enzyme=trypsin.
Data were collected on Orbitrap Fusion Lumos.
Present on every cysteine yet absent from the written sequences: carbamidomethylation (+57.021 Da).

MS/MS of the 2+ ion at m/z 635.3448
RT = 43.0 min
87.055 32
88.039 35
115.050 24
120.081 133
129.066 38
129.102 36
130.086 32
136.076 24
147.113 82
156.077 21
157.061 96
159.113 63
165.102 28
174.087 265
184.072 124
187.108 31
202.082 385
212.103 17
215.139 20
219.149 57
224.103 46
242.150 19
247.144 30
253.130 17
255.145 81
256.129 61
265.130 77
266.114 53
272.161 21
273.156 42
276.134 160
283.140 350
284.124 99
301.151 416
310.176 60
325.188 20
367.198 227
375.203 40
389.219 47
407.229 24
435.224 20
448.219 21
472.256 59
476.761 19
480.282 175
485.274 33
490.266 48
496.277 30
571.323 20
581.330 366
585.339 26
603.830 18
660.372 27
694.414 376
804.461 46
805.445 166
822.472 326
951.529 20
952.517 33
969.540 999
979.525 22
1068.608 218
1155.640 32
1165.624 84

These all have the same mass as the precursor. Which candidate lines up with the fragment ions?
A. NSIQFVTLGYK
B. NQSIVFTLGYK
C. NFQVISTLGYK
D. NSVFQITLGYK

Best fit: D

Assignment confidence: secure, 99%
Annotated peaks:
ion	m/z
a1	87.055
imm(F)	120.081
y1-H2O	129.102
y1-NH3	130.086
imm(Y)	136.076
y1	147.113
internal SV-CO	159.113
a2	174.087
b2-H2O	184.072
internal SV	187.108
b2	202.082
internal IT	215.139
internal VF-CO	219.149
internal QI	242.150
internal VF	247.144
internal TLG	272.161
a3	273.156
internal FQ	276.134
b3-H2O	283.140
b3-NH3	284.124
b3	301.151
y2	310.176
y3	367.198
internal VFQ	375.203
internal FQI	389.219
internal TLGY	435.224
b4	448.219
y8-NH3^2+	476.761
y4	480.282
y8^2+	485.274
internal FQIT	490.266
y5	581.330
y6	694.414
y7-H2O	804.461
y7-NH3	805.445
y7	822.472
y8-H2O	951.529
y8-NH3	952.517
y8	969.540
y9	1068.608
y10	1155.640